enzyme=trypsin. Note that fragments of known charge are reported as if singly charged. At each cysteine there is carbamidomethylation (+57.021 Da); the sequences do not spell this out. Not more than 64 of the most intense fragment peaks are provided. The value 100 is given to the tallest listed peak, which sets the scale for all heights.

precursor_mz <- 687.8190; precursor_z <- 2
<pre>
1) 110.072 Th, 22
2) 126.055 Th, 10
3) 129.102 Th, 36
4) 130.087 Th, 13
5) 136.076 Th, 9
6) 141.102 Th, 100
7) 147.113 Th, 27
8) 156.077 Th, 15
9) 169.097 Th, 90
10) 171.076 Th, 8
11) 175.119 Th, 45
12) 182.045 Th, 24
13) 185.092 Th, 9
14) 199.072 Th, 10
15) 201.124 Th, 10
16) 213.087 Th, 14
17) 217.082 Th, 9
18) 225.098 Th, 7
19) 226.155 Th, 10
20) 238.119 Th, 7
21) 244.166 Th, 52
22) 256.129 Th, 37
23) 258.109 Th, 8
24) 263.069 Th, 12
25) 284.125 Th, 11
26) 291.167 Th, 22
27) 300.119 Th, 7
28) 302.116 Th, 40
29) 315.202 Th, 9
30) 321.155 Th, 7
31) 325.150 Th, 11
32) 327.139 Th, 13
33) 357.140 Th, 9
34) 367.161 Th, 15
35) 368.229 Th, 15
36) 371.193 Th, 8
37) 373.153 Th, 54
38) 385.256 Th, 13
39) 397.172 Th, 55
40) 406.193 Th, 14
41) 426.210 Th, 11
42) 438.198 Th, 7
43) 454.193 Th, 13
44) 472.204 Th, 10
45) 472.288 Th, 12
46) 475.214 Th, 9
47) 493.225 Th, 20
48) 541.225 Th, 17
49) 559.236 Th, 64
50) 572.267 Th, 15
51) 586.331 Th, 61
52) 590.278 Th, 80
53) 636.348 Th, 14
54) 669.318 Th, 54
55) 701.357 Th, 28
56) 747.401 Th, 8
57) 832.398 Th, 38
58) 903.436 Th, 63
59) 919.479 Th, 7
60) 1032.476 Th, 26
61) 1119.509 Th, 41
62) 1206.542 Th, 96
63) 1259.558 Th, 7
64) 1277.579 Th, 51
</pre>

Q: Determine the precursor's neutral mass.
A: M = (m/z − 1.00728) × 2 = 1373.623 Da.

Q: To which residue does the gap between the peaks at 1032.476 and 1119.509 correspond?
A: The residue matching the gap of 87.033 is serine (S), residue mass 87.032.

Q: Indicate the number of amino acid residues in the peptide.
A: 13 amino acid residues.

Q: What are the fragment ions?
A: {"175.12": "y1+ +R", "385.26": "y3+ +PI", "472.29": "y4+ +S", "586.33": "y5+ +N", "701.36": "y6+ +D", "832.40": "y7+ +M", "903.44": "y8+ +A", "1032.48": "y9+ +E", "1119.51": "y10+ +S", "1206.54": "y11+ +S", "1277.58": "y12+ +A", "169.10": "b2+ +PA", "256.13": "b3+ +S", "472.20": "b5+ +SE", "368.23": "y3-NH3+", "1259.56": "y12-H2O+", "238.12": "b3-H2O+", "325.15": "b4-H2O+", "454.19": "b5-H2O+", "141.10": "a2+", "185.09": "internal-SP", "199.07": "internal-SE-H2O", "217.08": "internal-SE"}

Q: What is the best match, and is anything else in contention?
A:
#1 PASSEAMDNSPIR	confident, 99%